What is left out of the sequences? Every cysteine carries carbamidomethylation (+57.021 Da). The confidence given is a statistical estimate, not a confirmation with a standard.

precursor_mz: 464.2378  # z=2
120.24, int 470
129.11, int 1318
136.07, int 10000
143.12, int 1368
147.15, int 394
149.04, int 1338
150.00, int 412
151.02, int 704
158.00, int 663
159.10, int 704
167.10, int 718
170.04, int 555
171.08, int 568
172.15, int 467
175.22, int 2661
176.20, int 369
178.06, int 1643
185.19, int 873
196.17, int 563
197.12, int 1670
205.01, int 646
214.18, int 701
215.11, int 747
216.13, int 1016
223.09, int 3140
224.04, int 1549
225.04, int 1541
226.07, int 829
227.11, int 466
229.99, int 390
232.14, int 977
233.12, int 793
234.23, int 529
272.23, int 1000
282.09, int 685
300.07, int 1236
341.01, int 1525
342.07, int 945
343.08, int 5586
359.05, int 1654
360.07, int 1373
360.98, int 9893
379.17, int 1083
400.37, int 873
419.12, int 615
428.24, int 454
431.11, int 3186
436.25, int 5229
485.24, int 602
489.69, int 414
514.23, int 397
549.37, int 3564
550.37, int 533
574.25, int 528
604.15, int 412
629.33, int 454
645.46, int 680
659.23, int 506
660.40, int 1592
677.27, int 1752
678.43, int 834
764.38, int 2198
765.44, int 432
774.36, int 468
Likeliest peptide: YSQLGFGR
Confidence: 0.99
Modifications: none; Elemental formula: C42H62N12O12; Monoisotopic mass: 926.4610 Da; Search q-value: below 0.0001; Order taken from the database: G5-F6
Annotation: imm. F (120.24), y1 (175.22), y2-18 (214.18), y2-17 (215.11), a2 (223.09), y2 (232.14), b3 or y3 (379.17), y4 (436.25), y5 (549.37), y5 M+1 (550.37), y6-17 (660.40), y6 (677.27), y6 M+1 (678.43), y7 (764.38), y7 M+1 (765.44)

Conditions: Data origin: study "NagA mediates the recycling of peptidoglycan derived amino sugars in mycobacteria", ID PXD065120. The sample derives from Mycolicibacterium smegmatis. The sample: material: whole cells; medium: Middlebrook 7H9; time: mid-exponential phase (OD600 0.8); genotype: wild type. The digest was prepared with trypsin. Acquisition was done on Orbitrap Fusion. Fragment masses are of low resolution, good to about 0.5 m/z.